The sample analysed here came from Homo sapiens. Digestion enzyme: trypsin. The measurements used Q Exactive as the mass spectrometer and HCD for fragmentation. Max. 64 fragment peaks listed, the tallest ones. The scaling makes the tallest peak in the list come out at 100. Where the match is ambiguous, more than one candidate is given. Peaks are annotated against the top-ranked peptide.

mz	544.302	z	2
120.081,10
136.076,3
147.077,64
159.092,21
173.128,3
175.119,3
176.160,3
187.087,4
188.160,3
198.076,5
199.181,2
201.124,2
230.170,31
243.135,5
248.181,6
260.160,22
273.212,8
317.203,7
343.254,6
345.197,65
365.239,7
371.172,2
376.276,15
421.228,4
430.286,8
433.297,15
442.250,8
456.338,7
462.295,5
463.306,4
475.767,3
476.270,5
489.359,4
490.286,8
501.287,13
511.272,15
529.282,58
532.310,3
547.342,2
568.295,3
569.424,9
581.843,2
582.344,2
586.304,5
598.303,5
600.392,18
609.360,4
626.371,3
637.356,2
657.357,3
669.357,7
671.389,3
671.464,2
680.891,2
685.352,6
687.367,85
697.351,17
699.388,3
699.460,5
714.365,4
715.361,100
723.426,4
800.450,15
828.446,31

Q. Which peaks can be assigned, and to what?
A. 147.077 y1 | 159.092 imm W | 230.170 intact tag | 243.135 y2-NH3 | 260.160 y2 | 317.203 a1 | 345.197 b1 | 371.172 internal PSW | 442.250 b2 | 501.287 a3 | 511.272 b3-H2O | 529.282 b3 | 687.367 a4 | 697.351 b4-H2O | 715.361 b4 | 800.450 a5 | 828.446 b5

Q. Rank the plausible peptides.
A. (tmt)-DPSWIIQ [98%]

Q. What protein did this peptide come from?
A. Presequence protease, mitochondrial (PITRM1, Q5JRX3), residues 1031 to 1037.

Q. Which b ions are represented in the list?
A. b1, b2, b3, b4 and b5.